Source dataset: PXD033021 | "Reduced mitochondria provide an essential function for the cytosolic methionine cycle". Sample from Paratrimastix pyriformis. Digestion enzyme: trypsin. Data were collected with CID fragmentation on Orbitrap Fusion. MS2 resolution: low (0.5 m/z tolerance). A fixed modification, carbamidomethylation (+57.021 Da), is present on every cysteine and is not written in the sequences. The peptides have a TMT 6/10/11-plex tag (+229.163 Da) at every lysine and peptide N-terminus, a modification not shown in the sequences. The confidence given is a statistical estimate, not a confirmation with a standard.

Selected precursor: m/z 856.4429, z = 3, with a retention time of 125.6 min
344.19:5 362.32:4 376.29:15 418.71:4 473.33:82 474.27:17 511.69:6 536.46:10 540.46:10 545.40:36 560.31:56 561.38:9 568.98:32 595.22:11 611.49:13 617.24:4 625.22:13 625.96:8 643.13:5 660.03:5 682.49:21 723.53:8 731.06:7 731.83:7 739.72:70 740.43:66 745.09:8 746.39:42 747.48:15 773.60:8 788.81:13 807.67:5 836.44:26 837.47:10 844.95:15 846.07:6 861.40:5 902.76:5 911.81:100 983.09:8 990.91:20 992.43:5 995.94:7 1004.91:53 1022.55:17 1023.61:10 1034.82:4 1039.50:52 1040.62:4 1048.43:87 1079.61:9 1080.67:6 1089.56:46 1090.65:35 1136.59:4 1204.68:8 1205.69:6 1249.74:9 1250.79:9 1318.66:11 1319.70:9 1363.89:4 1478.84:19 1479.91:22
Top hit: IHDQIWGGINDPMDWSPK (0.99)
Elemental formula: C111[13C]8H177N27[15N]2O32S; Matched intensity: 82%; Bonds covered: 15 of 17; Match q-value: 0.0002; Source protein: Hexosyltransferase (PAPYR_10040, A0ABQ8U6T3); Order taken from the database: I1-D3
Fragment ions:
* 376.29 = y1+ +K
* 473.33 = y2+ +P
* 560.31 = y3+ +S
* 746.39 = y4+ +W
* 861.40 = y5+ +D
* 992.43 = y6+ +M
* 1089.56 = y7+ +P
* 545.40 = y7++
* 1204.68 = y8+ +D
* 1318.66 = y9+ +N
* 660.03 = y9++
* 745.09 = y11++ +GI
* 773.60 = y12++ +G
* 595.22 = b3+ +IHD
* 723.53 = b4+ +Q
* 362.32 = b4++
* 836.44 = b5+ +I
* 418.71 = b5++
* 1022.55 = b6+ +W
* 511.69 = b6++
* 1079.61 = b7+ +G
* 540.46 = b7++
* 1136.59 = b8+ +G
* 568.98 = b8++
* 1249.74 = b9+ +I
* 625.22 = b9++
* 1363.89 = b10+ +N
* 682.49 = b10++
* 1478.84 = b11+ +D
* 739.72 = b11++
* 788.81 = b12++ +P
* 911.81 = b14++ +MD
* 1004.91 = b15++ +W
* 1048.43 = b16++ +S
* 731.06 = b11-H2O++
* 844.95 = b13-H2O++
* 474.27 = y2+ 13C
* 561.38 = y3+ 13C
* 747.48 = y4+ 13C
* 837.47 = b5+ 13C
* 1023.61 = b6+ 13C
* 1080.67 = b7+ 13C
* 1090.65 = y7+ 13C
* 1205.69 = y8+ 13C
* 1250.79 = b9+ 13C
* 1319.70 = y9+ 13C
* 1479.91 = b11+ 13C